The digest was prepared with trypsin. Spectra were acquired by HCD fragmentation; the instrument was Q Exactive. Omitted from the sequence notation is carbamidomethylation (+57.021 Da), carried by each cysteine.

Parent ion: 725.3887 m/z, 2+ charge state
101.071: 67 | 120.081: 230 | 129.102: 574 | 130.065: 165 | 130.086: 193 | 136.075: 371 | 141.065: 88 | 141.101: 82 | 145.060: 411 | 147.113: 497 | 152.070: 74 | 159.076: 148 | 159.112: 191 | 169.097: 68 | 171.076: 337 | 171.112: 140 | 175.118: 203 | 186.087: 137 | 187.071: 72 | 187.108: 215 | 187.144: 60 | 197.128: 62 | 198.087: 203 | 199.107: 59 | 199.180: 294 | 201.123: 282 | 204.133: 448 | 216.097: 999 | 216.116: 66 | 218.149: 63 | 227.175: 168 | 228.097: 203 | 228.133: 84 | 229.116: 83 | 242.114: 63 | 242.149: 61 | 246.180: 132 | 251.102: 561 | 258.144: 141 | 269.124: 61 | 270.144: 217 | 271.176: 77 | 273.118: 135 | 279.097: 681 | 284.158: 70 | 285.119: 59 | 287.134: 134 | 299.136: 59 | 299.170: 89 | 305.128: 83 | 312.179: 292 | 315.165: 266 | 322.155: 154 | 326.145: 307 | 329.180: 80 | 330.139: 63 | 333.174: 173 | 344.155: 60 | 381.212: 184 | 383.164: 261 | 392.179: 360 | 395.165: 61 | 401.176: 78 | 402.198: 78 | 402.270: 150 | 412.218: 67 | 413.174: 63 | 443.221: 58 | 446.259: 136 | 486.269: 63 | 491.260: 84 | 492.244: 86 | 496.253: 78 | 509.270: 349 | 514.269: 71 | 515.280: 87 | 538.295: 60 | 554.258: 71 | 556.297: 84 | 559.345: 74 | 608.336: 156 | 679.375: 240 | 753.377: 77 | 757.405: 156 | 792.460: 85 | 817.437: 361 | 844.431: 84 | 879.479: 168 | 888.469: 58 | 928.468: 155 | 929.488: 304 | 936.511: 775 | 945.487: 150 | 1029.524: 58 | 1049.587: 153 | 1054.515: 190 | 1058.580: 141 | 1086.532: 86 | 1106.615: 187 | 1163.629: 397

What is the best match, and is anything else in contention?
SGAAGGLGSLAVQYAK
Est. probability: 0.99

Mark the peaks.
{"101.071": "imm Q", "129.102": "y1-H2O", "130.086": "y1-NH3", "136.075": "imm Y", "145.060": "b2", "147.113": "y1", "186.087": "internal AGG", "198.087": "b3-H2O", "201.123": "y2-NH3", "216.097": "b3", "218.149": "y2", "228.133": "internal GGL", "258.144": "internal LGS", "269.124": "b4-H2O", "287.134": "b4", "299.170": "internal AVQ", "315.165": "internal GLGS", "326.145": "b5-H2O", "329.180": "internal GSLA", "344.155": "b5", "381.212": "y3", "383.164": "b6-H2O", "401.176": "b6", "491.260": "y4-H2O", "492.244": "y4-NH3", "496.253": "b7-H2O", "509.270": "y4", "608.336": "y5", "679.375": "y6", "753.377": "b10-H2O", "792.460": "y7", "879.479": "y8", "936.511": "y9", "1049.587": "y10", "1106.615": "y11", "1163.629": "y12"}

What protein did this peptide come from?
Alcohol dehydrogenase 2 (ADH2, P00331), residues 177 to 192 (other genes whose proteins hold it: 1).

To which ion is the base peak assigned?
The ion observed at m/z 216.097 is b3. It represents the first 3 residues (SGA), charge 1+.

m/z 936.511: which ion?
The peak at m/z 936.511 is the ion y9, which here means the last 9 residues (GSLAVQYAK), charge 1+.